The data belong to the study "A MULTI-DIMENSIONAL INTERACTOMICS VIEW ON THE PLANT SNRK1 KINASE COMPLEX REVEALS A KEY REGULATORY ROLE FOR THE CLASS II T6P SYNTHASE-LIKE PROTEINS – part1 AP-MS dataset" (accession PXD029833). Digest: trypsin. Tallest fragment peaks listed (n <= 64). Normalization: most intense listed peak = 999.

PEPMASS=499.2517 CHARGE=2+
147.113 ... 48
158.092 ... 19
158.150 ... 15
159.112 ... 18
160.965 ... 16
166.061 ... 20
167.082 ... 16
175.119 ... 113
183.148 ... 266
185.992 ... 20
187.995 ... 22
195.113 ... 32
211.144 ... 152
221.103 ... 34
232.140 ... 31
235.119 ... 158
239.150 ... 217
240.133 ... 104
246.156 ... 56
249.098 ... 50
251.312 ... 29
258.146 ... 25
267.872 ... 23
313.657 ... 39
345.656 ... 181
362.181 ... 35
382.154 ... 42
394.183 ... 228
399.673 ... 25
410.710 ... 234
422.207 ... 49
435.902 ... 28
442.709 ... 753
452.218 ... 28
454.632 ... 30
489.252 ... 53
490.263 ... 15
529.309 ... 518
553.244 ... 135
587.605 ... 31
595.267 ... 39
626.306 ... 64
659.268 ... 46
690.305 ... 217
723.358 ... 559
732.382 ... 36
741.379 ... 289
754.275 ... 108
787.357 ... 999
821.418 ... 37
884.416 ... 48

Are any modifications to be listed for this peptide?
Yes, the peptide carries oxidation on M6.

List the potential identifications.
LPPHMM(ox)QK (confidence 95%)

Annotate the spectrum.
147.11 is y1, 422.21 is y3, 553.24 is y4, 690.31 is y5, 345.66 is y5 2+, 787.36 is y6, 394.18 is y6 2+, 884.42 is y7, 442.71 is y7 2+, 211.14 is b2, 258.15 is y2-NH3, 489.25 is y4-CH4SO, 626.31 is y5-CH4SO, 313.66 is y5-CH4SO 2+, 723.36 is y6-CH4SO, 362.18 is y6-CH4SO 2+, 410.71 is y7-CH4SO 2+, 183.15 is a2, 195.11 is PP internal, 235.12 is PH internal

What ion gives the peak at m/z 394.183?
At m/z 394.183: y6 2+, corresponding to the last 6 residues (PHMMQK), charge 2+.

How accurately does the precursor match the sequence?
The m/z should be 499.2515 in theory, so the error is +0.4 ppm.